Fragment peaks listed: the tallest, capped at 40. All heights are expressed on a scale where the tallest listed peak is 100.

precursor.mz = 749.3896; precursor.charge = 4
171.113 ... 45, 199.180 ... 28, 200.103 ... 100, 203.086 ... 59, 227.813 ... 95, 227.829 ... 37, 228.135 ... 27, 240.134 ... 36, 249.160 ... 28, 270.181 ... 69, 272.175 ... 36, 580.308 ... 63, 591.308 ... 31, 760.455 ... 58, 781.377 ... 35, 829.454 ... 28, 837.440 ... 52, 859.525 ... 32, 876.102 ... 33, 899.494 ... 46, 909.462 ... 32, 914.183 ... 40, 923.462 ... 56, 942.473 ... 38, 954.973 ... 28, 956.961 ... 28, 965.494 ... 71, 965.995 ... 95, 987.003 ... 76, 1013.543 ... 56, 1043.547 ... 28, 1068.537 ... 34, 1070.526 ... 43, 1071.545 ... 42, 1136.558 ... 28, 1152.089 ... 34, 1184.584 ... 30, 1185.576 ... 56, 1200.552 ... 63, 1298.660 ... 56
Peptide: GLVVPVLRDTDRMNYAEVESGIGAYAAK
Posterior probability: 0.60
Annotation:
- 171.113: b2
- 228.135: GIG internal
- 270.181: b3
- 580.308: y6
- 837.440: y9
- 876.102: y24+++
- 965.494: b17++
- 965.995: b17++ isotope

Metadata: Digestion was done with trypsin. The instrument used was Orbitrap Exploris 240.